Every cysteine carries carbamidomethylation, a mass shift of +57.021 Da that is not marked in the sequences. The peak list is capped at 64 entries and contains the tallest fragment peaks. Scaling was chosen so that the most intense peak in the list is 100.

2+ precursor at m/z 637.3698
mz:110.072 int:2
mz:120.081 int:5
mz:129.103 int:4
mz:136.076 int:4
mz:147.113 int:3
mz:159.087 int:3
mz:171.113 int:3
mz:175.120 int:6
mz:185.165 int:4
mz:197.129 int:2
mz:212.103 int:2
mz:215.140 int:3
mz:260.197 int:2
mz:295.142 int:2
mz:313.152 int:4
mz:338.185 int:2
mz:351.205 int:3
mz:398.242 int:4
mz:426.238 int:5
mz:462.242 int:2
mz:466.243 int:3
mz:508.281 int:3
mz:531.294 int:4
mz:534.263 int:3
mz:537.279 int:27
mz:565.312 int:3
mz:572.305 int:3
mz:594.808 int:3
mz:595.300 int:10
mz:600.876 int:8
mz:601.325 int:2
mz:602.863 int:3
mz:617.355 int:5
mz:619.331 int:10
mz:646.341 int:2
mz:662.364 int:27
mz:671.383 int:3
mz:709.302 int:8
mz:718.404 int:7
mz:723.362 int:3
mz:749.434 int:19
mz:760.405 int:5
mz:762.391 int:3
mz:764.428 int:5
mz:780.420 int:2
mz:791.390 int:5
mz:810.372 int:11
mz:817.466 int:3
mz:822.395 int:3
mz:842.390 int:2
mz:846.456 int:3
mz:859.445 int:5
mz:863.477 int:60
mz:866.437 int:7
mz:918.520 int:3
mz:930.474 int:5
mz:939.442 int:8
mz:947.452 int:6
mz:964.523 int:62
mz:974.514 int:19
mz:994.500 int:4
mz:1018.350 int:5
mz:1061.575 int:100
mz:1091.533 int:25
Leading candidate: VLPTNLVAQYR, very strong
Modified residues: none; Formula: C58H96N16O16; Precursor mass error: +4.7 ppm; Explained intensity: 55%; Bond coverage: 8 of 10; Measured neutral mass: 1272.725 Da; Order not shown by the fragments: V1-L2, L6-V7
Peak identities: 1061.575 = y9, 964.523 = y8, 863.477 = y7, 537.279 = y4, 749.434 = y6, 175.120 = y1, 426.238 = internal LPTN, 313.152 = internal PTN, 136.076 = imm. Y, 185.165 = a2, 531.294 = y9++, 398.242 = internal NLVA, 466.243 = y3, 508.281 = b5-NH3, 171.113 = internal VA, 846.456 = y7-NH3, 295.142 = internal PTN-H2O, 338.185 = y2

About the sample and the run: Organisms in this study: Homo sapiens and Toxoplasma gondii RH. Experimental condition: strain: RH AP2XII-1 mAID / AP2XI-2 mAID; material: infected human foreskin fibroblast cells; genotype: AP2XII-1 and AP2XI-2 conditional double knockdown (auxin-inducible degron); treatment: indole-3-acetic acid (AP2 depletion); time: 48 h; medium: DMEM with 10% fetal bovine serum. Digestion: trypsin. Instrument for these spectra: Q Exactive HF.